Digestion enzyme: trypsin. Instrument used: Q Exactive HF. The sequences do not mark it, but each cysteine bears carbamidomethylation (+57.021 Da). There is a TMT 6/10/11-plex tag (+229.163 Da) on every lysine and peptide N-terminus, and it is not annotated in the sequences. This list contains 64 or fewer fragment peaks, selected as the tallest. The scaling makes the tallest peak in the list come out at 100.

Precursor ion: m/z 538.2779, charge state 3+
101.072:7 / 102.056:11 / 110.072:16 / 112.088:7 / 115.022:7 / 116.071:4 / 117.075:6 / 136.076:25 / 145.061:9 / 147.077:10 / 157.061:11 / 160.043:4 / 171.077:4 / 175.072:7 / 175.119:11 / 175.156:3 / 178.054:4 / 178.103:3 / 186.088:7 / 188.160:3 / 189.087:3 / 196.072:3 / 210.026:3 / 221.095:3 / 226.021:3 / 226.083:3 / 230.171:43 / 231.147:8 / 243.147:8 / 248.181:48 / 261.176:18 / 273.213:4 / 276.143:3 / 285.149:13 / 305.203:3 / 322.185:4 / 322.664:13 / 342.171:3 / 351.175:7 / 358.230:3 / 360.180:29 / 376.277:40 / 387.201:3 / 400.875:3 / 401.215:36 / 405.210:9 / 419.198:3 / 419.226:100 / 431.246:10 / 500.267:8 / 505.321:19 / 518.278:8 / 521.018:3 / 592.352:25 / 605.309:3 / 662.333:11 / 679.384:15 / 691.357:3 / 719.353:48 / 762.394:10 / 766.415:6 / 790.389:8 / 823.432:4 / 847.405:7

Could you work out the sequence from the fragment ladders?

The precursor m/z of 538.2779 at charge 3+ translates to a neutral mass of 1611.812 Da.

y series, C-terminal end first, starting from the mass of water plus a proton (19.018):
y1 376.277: +357.259 = K(+229.16)
y2 505.321: +129.044 = E
y3 592.352: +87.031 = S
y4 679.384: +87.032 = S
y5 766.415: +87.031 = S
y6 823.432: +57.017 = G
Remainder from the last y ion to MH+: 789.39 = a gap (residues unknown)

b fragments, read from the N-terminus, starting with one proton (1.007):
b(n) 431.246: +430.239 = a gap that could be N + S, after taking off the terminal +229.16
b(n) 518.278: +87.032 = S
b(n) 605.309: +87.031 = S
b(n) 662.333: +57.024 = G
b(n) 719.353: +57.020 = G
b(n) 790.389: +71.036 = A
b(n) 847.405: +57.016 = G

That gives [gap 430.239]SSGGAGSSSEK; these steps do not settle the rest.

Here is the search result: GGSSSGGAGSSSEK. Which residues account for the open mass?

- (tmt)-GGS: calculated 430.238, observed 430.239
Peptide mass: 1611.811 Da (calculated).

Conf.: almost certain
Fragment annotation: [(102.056, "imm. E"), (186.088, "internal GGA"), (230.171, "intact tag"), (376.277, "y1"), (431.246, "b3"), (500.267, "b4-H2O"), (505.321, "y2"), (518.278, "b4"), (592.352, "y3"), (605.309, "b5"), (662.333, "b6"), (679.384, "y4"), (691.357, "a7"), (719.353, "b7"), (762.394, "a8"), (766.415, "y5"), (790.389, "b8"), (823.432, "y6"), (847.405, "b9")]